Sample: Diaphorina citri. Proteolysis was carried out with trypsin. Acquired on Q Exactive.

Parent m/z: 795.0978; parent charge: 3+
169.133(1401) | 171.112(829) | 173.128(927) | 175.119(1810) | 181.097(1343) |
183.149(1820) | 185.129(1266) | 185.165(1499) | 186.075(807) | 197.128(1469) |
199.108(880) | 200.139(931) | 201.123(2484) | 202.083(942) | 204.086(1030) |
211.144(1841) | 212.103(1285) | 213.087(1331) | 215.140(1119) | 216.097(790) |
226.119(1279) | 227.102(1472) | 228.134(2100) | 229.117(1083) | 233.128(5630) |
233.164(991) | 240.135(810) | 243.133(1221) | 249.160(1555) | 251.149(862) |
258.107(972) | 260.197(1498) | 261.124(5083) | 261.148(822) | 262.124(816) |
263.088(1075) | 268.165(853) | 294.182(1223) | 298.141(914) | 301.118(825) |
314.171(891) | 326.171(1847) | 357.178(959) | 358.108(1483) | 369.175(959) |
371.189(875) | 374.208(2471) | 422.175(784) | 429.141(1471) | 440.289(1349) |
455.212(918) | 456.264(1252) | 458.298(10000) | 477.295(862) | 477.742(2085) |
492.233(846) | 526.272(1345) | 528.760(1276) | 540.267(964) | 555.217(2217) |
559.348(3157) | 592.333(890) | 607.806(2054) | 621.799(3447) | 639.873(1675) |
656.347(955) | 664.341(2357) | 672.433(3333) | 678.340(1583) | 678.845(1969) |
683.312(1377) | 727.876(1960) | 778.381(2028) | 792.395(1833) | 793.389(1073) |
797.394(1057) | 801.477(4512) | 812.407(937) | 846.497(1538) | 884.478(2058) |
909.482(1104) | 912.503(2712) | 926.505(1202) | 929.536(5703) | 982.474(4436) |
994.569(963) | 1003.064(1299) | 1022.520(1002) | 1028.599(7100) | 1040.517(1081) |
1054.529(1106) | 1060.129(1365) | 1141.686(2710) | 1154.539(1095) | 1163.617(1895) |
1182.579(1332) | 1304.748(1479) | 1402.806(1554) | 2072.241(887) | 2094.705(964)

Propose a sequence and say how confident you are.
TGGSHDKIWPYIVQEITPTLK (very high, 99%)

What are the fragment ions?
202.083,internal GGS
216.097,b3
260.197,y2
357.178,internal VQE
374.208,internal PYI
422.175,b5-H2O
440.289,y4-H2O
456.264,y8-H2O^2+
458.298,y4
540.267,b10^2+
555.217,b6
559.348,y5
621.799,b11^2+
672.433,y6
678.340,b12^2+
678.845,b12^2+ iso1
683.312,b7
727.876,b13^2+
778.381,b8-H2O
801.477,y7
912.503,y8-NH3
929.536,y8
982.474,b9
1028.599,y9
1141.686,y10
1304.748,y11

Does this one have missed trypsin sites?
1, namely after K7.

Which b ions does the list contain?
b3, b6, b7, b9, b10, b11, b12 and b13.

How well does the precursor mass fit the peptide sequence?
Calc. m/z 795.0934, error +5.5 ppm.